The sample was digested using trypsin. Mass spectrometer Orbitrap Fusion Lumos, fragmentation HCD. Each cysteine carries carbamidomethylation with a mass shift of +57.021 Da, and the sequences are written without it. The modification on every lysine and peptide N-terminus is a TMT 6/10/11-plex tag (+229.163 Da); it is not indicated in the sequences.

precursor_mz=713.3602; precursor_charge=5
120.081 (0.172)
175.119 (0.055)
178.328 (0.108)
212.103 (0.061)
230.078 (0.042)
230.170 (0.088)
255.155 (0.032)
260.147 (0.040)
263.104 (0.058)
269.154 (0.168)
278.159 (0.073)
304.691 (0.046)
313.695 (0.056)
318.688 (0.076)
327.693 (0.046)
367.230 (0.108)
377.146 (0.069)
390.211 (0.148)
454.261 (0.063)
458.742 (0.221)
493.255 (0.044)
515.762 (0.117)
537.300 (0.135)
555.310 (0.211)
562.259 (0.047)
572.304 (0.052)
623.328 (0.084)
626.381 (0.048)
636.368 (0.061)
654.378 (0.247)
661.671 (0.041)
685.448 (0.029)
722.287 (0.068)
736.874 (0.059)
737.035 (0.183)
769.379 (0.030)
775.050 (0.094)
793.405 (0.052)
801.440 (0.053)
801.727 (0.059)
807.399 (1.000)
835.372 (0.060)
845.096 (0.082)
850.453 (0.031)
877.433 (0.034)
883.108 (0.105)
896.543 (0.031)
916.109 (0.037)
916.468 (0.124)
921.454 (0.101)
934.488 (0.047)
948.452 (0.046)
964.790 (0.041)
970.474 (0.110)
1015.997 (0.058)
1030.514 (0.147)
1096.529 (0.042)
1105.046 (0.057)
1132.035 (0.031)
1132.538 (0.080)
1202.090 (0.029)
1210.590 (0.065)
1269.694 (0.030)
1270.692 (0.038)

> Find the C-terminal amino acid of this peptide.
R, that is, arginine.

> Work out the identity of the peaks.
ion	m/z
y1 +R	175.119
y3 +NT	390.211
y5 +GD	562.259
y6 +C	722.287
y7 +L	835.372
y8 +L	948.452
y13^2	934.488
y13^3	623.328
y14^3 +D	661.671
y16^2 +PE	1105.046
y16^3	737.035
y17^3 +N	775.050
y18^2 +P	1210.590
y18^3	807.399
y19^3 +L	845.096
y20^3 +N	883.108
y21^3 +D	921.454
y22^3 +F	970.474
b1 +H	367.230
b2 +S	454.261
b3 +T	555.310
b3^2	278.159
b4 +V	654.378
b4^2	327.693
b5 +F	801.440
b6 +D	916.468
b6^2	458.742
b7 +N	1030.514
b7^2	515.762
b8^2 +L	572.304
y18-17^2	1202.090
b3-18	537.300
b3-18^2	269.154
b4-18	636.368
b4-18^2	318.688
a4	626.381
internal PN	212.103
internal DN	230.078
internal FD	263.104
internal FDN	377.146
immonium F	120.081
intact tag	230.170

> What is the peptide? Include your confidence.
HSTVFDNLPNPEDRKNYELLCGDNTR
Confidence: 0.99